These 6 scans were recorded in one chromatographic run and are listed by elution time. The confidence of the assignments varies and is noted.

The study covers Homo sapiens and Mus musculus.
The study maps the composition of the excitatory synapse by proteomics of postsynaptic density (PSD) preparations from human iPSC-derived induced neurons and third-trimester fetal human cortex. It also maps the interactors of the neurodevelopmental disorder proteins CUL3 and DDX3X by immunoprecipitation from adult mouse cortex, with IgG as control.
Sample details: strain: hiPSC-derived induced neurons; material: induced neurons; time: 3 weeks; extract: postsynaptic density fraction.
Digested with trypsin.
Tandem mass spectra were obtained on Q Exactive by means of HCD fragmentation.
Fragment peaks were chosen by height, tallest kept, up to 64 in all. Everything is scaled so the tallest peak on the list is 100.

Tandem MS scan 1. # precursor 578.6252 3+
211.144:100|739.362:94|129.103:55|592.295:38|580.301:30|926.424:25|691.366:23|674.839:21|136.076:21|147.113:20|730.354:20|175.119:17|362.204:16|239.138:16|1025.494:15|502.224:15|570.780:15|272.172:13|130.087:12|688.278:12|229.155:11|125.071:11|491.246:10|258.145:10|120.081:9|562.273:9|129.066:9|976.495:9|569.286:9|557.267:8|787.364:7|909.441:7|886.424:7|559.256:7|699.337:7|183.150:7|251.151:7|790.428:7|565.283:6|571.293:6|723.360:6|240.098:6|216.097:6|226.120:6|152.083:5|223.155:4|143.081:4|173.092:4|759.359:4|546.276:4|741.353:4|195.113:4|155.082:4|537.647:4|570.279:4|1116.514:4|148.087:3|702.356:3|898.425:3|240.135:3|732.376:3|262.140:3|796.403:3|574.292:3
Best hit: (+42.01)-TIETRDGEVVTESQK
P(correct): 90%
Molecular formula: C71H120N20O30 | Intensity explained: 51% | Source protein: Peripherin (Prph, A0A2R8W6R6) | Protein positions: 478-492 | Species: Mus musculus | Order taken from the database: T1-I2, T4-D6, G7-E8
Peak labels:
211.144:100 <unassigned>|739.362:94 <y13 2+>|129.103:55 <y1-H2O>|592.295:38 <y5>|580.301:30 <unassigned>|926.424:25 <b8-H2O>|691.366:23 <y6>|674.839:21 <y12 2+>|136.076:21 <unassigned>|147.113:20 <y1>|730.354:20 <b13 2+>|175.119:17 <unassigned>|362.204:16 <y3>|239.138:16 <b2-H2O>|1025.494:15 <b9-H2O>|502.224:15 <ETRD internal>|570.780:15 <unassigned>|272.172:13 <unassigned>|130.087:12 <y1-NH3>|688.278:12 <unassigned>|229.155:11 <a2>|125.071:11 <unassigned>|491.246:10 <y4>|258.145:10 <y2-NH3>|120.081:9 <unassigned>|562.273:9 <unassigned>|129.066:9 <unassigned>|976.495:9 <y9>|569.286:9 <unassigned>|557.267:8 <unassigned>|787.364:7 <unassigned>|909.441:7 <unassigned>|886.424:7 <unassigned>|559.256:7 <unassigned>|699.337:7 <unassigned>|183.150:7 <unassigned>|251.151:7 <unassigned>|790.428:7 <y7>|565.283:6 <unassigned>|571.293:6 <unassigned>|723.360:6 <unassigned>|240.098:6 <unassigned>|216.097:6 <SQ internal>|226.120:6 <unassigned>|152.083:5 <unassigned>|223.155:4 <unassigned>|143.081:4 <unassigned>|173.092:4 <y3-NH3 2+>|759.359:4 <unassigned>|546.276:4 <unassigned>|741.353:4 <unassigned>|195.113:4 <unassigned>|155.082:4 <unassigned>|537.647:4 <unassigned>|570.279:4 <unassigned>|1116.514:4 <unassigned>|148.087:3 <unassigned>|702.356:3 <unassigned>|898.425:3 <unassigned>|240.135:3 <unassigned>|732.376:3 <unassigned>|262.140:3 <unassigned>|796.403:3 <unassigned>|574.292:3 <unassigned>

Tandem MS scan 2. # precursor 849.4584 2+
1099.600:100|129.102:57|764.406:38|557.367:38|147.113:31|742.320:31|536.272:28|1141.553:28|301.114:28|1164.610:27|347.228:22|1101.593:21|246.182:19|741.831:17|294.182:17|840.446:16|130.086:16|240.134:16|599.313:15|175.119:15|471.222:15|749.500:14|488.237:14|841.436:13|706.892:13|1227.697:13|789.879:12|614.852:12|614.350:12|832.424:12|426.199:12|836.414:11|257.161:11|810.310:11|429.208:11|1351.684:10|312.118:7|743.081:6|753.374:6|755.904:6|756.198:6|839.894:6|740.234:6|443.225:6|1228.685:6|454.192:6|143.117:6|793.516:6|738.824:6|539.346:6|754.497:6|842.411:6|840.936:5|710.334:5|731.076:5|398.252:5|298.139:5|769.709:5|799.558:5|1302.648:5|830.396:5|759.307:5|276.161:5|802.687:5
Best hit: GLN(+0.98)GQKPSGATEPITVK
P(correct): 95%
Molecular formula: C73H124N20O26 | Intensity explained: 56% | Order taken from the database: G1-L2, G4-Q5, P7-E12, P13-I14
Peak labels:
1099.600:100 <y11>|129.102:57 <y1-H2O>|764.406:38 <y15 2+>|557.367:38 <y5>|147.113:31 <y1>|742.320:31 <unassigned>|536.272:28 <unassigned>|1141.553:28 <b12>|301.114:28 <N(+0.98)GQ internal>|1164.610:27 <unassigned>|347.228:22 <y3>|1101.593:21 <unassigned>|246.182:19 <y2>|741.831:17 <unassigned>|294.182:17 <unassigned>|840.446:16 <prec-H2O 2+>|130.086:16 <y1-NH3>|240.134:16 <unassigned>|599.313:15 <b6>|175.119:15 <unassigned>|471.222:15 <b5>|749.500:14 <unassigned>|488.237:14 <unassigned>|841.436:13 <unassigned>|706.892:13 <y14 2+>|1227.697:13 <y12>|789.879:12 <unassigned>|614.852:12 <y12 2+ iso1>|614.350:12 <y12 2+>|832.424:12 <unassigned>|426.199:12 <unassigned>|836.414:11 <unassigned>|257.161:11 <QK internal>|810.310:11 <unassigned>|429.208:11 <N(+0.98)GQK internal>|1351.684:10 <b14>|312.118:7 <unassigned>|743.081:6 <unassigned>|753.374:6 <unassigned>|755.904:6 <unassigned>|756.198:6 <unassigned>|839.894:6 <unassigned>|740.234:6 <unassigned>|443.225:6 <a5>|1228.685:6 <unassigned>|454.192:6 <b5-NH3>|143.117:6 <a2>|793.516:6 <unassigned>|738.824:6 <unassigned>|539.346:6 <unassigned>|754.497:6 <unassigned>|842.411:6 <unassigned>|840.936:5 <unassigned>|710.334:5 <unassigned>|731.076:5 <unassigned>|398.252:5 <unassigned>|298.139:5 <unassigned>|769.709:5 <unassigned>|799.558:5 <unassigned>|1302.648:5 <unassigned>|830.396:5 <unassigned>|759.307:5 <unassigned>|276.161:5 <unassigned>|802.687:5 <unassigned>

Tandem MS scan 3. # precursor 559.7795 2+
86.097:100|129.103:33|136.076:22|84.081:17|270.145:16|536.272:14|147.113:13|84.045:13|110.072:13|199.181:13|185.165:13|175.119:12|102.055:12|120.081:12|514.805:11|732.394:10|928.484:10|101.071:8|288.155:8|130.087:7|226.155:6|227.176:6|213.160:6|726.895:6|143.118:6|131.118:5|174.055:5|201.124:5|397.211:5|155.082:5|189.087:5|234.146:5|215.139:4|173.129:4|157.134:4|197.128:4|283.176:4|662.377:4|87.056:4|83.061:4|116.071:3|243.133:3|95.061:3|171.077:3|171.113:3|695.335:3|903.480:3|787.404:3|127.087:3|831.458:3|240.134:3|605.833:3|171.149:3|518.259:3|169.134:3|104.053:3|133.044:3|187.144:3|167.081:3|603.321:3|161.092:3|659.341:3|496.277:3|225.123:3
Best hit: IW(+31.99)QYVYSK
P(correct): 75%
Peak labels:
86.097:100 <imm L/I>|129.103:33 <y1-H2O>|136.076:22 <imm Y>|84.081:17 <imm K-NH3>|270.145:16 <unassigned>|536.272:14 <unassigned>|147.113:13 <y1>|84.045:13 <imm Q-NH3>|110.072:13 <unassigned>|199.181:13 <unassigned>|185.165:13 <unassigned>|175.119:12 <unassigned>|102.055:12 <unassigned>|120.081:12 <unassigned>|514.805:11 <unassigned>|732.394:10 <unassigned>|928.484:10 <unassigned>|101.071:8 <imm Q>|288.155:8 <unassigned>|130.087:7 <y1-NH3>|226.155:6 <unassigned>|227.176:6 <unassigned>|213.160:6 <unassigned>|726.895:6 <unassigned>|143.118:6 <unassigned>|131.118:5 <unassigned>|174.055:5 <unassigned>|201.124:5 <unassigned>|397.211:5 <y3>|155.082:5 <unassigned>|189.087:5 <unassigned>|234.146:5 <y2>|215.139:4 <unassigned>|173.129:4 <unassigned>|157.134:4 <unassigned>|197.128:4 <unassigned>|283.176:4 <unassigned>|662.377:4 <unassigned>|87.056:4 <unassigned>|83.061:4 <unassigned>|116.071:3 <unassigned>|243.133:3 <unassigned>|95.061:3 <unassigned>|171.077:3 <unassigned>|171.113:3 <unassigned>|695.335:3 <unassigned>|903.480:3 <unassigned>|787.404:3 <y6>|127.087:3 <unassigned>|831.458:3 <unassigned>|240.134:3 <unassigned>|605.833:3 <unassigned>|171.149:3 <unassigned>|518.259:3 <unassigned>|169.134:3 <unassigned>|104.053:3 <unassigned>|133.044:3 <unassigned>|187.144:3 <unassigned>|167.081:3 <unassigned>|603.321:3 <unassigned>|161.092:3 <unassigned>|659.341:3 <y5>|496.277:3 <y4>|225.123:3 <unassigned>

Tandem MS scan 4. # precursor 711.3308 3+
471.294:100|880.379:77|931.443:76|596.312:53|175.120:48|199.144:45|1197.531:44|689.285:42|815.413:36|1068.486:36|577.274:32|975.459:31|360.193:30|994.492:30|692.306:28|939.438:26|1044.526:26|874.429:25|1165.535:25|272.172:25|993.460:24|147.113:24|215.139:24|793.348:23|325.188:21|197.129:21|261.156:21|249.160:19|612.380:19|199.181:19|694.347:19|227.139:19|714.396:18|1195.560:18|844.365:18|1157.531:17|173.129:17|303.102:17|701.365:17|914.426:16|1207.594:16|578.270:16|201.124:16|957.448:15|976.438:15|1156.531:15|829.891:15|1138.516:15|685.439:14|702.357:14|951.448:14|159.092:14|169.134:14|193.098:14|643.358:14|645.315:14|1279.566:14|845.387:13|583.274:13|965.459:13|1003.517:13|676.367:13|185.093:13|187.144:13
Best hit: TTQKEVC(+57.02)GAYLSTDWSER selected as M+1
P(correct): 90%
Molecular formula: C90H139N25O33S | Intensity explained: 24% | Order taken from the database: T1-A9, W15-S16
Peak labels:
471.294:100 <unassigned>|880.379:77 <y7>|931.443:76 <unassigned>|596.312:53 <unassigned>|175.120:48 <y1>|199.144:45 <unassigned>|1197.531:44 <unassigned>|689.285:42 <unassigned>|815.413:36 <unassigned>|1068.486:36 <unassigned>|577.274:32 <y4>|975.459:31 <b9>|360.193:30 <unassigned>|994.492:30 <unassigned>|692.306:28 <y5>|939.438:26 <unassigned>|1044.526:26 <unassigned>|874.429:25 <unassigned>|1165.535:25 <unassigned>|272.172:25 <unassigned>|993.460:24 <y8>|147.113:24 <unassigned>|215.139:24 <unassigned>|793.348:23 <y6>|325.188:21 <unassigned>|197.129:21 <unassigned>|261.156:21 <unassigned>|249.160:19 <unassigned>|612.380:19 <unassigned>|199.181:19 <unassigned>|694.347:19 <unassigned>|227.139:19 <unassigned>|714.396:18 <unassigned>|1195.560:18 <unassigned>|844.365:18 <unassigned>|1157.531:17 <y9 iso1>|173.129:17 <unassigned>|303.102:17 <unassigned>|701.365:17 <unassigned>|914.426:16 <b16 2+>|1207.594:16 <unassigned>|578.270:16 <unassigned>|201.124:16 <unassigned>|957.448:15 <b9-H2O>|976.438:15 <y8-NH3>|1156.531:15 <y9>|829.891:15 <unassigned>|1138.516:15 <b10>|685.439:14 <unassigned>|702.357:14 <unassigned>|951.448:14 <unassigned>|159.092:14 <imm W>|169.134:14 <unassigned>|193.098:14 <unassigned>|643.358:14 <unassigned>|645.315:14 <unassigned>|1279.566:14 <unassigned>|845.387:13 <unassigned>|583.274:13 <unassigned>|965.459:13 <unassigned>|1003.517:13 <unassigned>|676.367:13 <unassigned>|185.093:13 <b2-H2O>|187.144:13 <unassigned>

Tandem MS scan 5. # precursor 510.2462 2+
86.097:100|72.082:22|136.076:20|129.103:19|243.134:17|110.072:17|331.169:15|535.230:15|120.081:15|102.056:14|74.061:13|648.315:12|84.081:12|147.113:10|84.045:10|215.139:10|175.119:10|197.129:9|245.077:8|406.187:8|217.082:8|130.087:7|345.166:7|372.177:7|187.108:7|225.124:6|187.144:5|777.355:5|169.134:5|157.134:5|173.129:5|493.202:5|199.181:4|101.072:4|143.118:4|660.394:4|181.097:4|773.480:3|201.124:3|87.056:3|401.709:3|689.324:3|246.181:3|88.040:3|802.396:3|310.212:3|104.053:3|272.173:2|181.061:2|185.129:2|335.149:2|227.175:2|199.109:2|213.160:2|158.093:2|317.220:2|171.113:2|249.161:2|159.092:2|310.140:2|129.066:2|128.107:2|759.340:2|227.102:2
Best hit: (+27.99)-TLEIEAC(+57.02)R
P(correct): 75%
Lower-ranked matches: T(+27.99)LEIEAC(+57.02)R (confidence 5%)
Peak labels for the first candidate:
86.097:100 <imm L/I>|72.082:22 <unassigned>|136.076:20 <unassigned>|129.103:19 <unassigned>|243.134:17 <b2>|110.072:17 <unassigned>|331.169:15 <unassigned>|535.230:15 <y4>|120.081:15 <unassigned>|102.056:14 <a1>|74.061:13 <imm T>|648.315:12 <y5>|84.081:12 <unassigned>|147.113:10 <unassigned>|84.045:10 <imm E-H2O>|215.139:10 <a2>|175.119:10 <y1>|197.129:9 <unassigned>|245.077:8 <unassigned>|406.187:8 <y3>|217.082:8 <unassigned>|130.087:7 <unassigned>|345.166:7 <unassigned>|372.177:7 <b3>|187.108:7 <unassigned>|225.124:6 <b2-H2O>|187.144:5 <unassigned>|777.355:5 <y6>|169.134:5 <unassigned>|157.134:5 <unassigned>|173.129:5 <unassigned>|493.202:5 <unassigned>|199.181:4 <unassigned>|101.072:4 <unassigned>|143.118:4 <unassigned>|660.394:4 <unassigned>|181.097:4 <unassigned>|773.480:3 <unassigned>|201.124:3 <unassigned>|87.056:3 <unassigned>|401.709:3 <unassigned>|689.324:3 <unassigned>|246.181:3 <unassigned>|88.040:3 <unassigned>|802.396:3 <unassigned>|310.212:3 <unassigned>|104.053:3 <unassigned>|272.173:2 <unassigned>|181.061:2 <unassigned>|185.129:2 <unassigned>|335.149:2 <y2>|227.175:2 <unassigned>|199.109:2 <unassigned>|213.160:2 <unassigned>|158.093:2 <y1-NH3>|317.220:2 <unassigned>|171.113:2 <unassigned>|249.161:2 <unassigned>|159.092:2 <unassigned>|310.140:2 <unassigned>|129.066:2 <unassigned>|128.107:2 <unassigned>|759.340:2 <y6-H2O>|227.102:2 <unassigned>

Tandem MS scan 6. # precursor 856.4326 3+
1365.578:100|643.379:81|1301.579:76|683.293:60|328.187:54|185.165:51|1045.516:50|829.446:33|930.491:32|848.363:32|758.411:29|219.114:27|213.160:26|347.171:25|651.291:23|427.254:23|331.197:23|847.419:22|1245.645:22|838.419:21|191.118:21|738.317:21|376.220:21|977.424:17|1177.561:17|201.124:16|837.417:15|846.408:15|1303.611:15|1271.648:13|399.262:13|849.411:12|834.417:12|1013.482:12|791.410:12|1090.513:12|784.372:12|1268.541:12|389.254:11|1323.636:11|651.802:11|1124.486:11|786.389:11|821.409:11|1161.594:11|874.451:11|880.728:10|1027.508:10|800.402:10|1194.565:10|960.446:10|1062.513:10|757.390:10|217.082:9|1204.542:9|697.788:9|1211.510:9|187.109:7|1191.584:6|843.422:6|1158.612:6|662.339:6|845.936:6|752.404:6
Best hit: LVDVIC(+57.02)EKM(+15.99)SESLDTADPAVTGAK selected as M+2
P(correct): 90%
Molecular formula: C107H181N27O41S2 | Intensity explained: 39% | Order taken from the database: L1-V2, I5-S10, P18-V20, T21-K24
Peak labels:
1365.578:100 <unassigned>|643.379:81 <y7>|1301.579:76 <unassigned>|683.293:60 <unassigned>|328.187:54 <b3>|185.165:51 <a2>|1045.516:50 <y11>|829.446:33 <y9>|930.491:32 <y10>|848.363:32 <unassigned>|758.411:29 <y8>|219.114:27 <unassigned>|213.160:26 <b2>|347.171:25 <unassigned>|651.291:23 <unassigned>|427.254:23 <b4>|331.197:23 <unassigned>|847.419:22 <unassigned>|1245.645:22 <y13>|838.419:21 <unassigned>|191.118:21 <unassigned>|738.317:21 <unassigned>|376.220:21 <y4>|977.424:17 <unassigned>|1177.561:17 <unassigned>|201.124:16 <y2-NH3>|837.417:15 <unassigned>|846.408:15 <unassigned>|1303.611:15 <b11-NH3>|1271.648:13 <unassigned>|399.262:13 <a4>|849.411:12 <unassigned>|834.417:12 <prec-CH4SO 3+>|1013.482:12 <unassigned>|791.410:12 <unassigned>|1090.513:12 <unassigned>|784.372:12 <unassigned>|1268.541:12 <unassigned>|389.254:11 <unassigned>|1323.636:11 <unassigned>|651.802:11 <b11-H2O 2+>|1124.486:11 <unassigned>|786.389:11 <unassigned>|821.409:11 <unassigned>|1161.594:11 <unassigned>|874.451:11 <unassigned>|880.728:10 <unassigned>|1027.508:10 <y11-H2O>|800.402:10 <unassigned>|1194.565:10 <unassigned>|960.446:10 <unassigned>|1062.513:10 <unassigned>|757.390:10 <unassigned>|217.082:9 <unassigned>|1204.542:9 <unassigned>|697.788:9 <unassigned>|1211.510:9 <unassigned>|187.109:7 <unassigned>|1191.584:6 <b10>|843.422:6 <unassigned>|1158.612:6 <y12>|662.339:6 <unassigned>|845.936:6 <unassigned>|752.404:6 <unassigned>